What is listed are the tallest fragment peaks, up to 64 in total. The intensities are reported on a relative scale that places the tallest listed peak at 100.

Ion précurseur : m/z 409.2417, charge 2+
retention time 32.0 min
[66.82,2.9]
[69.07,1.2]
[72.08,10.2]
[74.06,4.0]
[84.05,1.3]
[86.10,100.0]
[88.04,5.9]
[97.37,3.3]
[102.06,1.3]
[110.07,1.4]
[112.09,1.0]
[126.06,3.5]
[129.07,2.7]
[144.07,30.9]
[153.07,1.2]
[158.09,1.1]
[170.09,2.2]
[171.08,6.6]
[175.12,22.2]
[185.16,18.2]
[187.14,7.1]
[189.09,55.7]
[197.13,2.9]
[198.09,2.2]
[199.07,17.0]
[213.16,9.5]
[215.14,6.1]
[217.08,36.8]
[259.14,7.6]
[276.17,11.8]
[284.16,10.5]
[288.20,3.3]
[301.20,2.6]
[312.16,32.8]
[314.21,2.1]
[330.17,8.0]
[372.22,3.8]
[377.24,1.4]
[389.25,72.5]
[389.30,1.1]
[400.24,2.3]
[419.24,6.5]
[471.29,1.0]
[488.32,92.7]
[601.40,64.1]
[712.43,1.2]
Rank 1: DTLVLTR
Chance of being right: 70%
Other candidates: DTLVITR (prob. 30%)
Neutral mass: 816.469 Da
Annotation (best match):
86.10 → Imm-L/I
488.32 → y4
389.25 → y3
601.40 → y5
189.09 → a2
217.08 → b2
312.16 → b3-H2O
175.12 → y1
185.16 → internal LV-CO
199.07 → b2-H2O
276.17 → y2
72.08 → Imm-V
213.16 → internal LV
330.17 → b3
259.14 → y2-NH3
187.14 → internal TL-CO
215.14 → internal TL
88.04 → a1
74.06 → Imm-T
372.22 → y3-NH3
197.13 → internal TL-H2O
301.20 → y5^2
400.24 → precursor-H2O^2
314.21 → internal TLV
158.09 → y1-NH3
112.09 → Imm-R-NH3
471.29 → y4-NH3

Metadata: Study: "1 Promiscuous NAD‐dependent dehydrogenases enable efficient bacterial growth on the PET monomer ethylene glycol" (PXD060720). Species sampled: Paracoccus denitrificans SD1. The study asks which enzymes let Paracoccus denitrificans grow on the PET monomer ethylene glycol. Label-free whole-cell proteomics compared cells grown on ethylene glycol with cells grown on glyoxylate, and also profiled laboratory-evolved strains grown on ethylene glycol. Enzymatic digestion was performed using trypsin. Measured on Orbitrap Exploris 480 (HCD).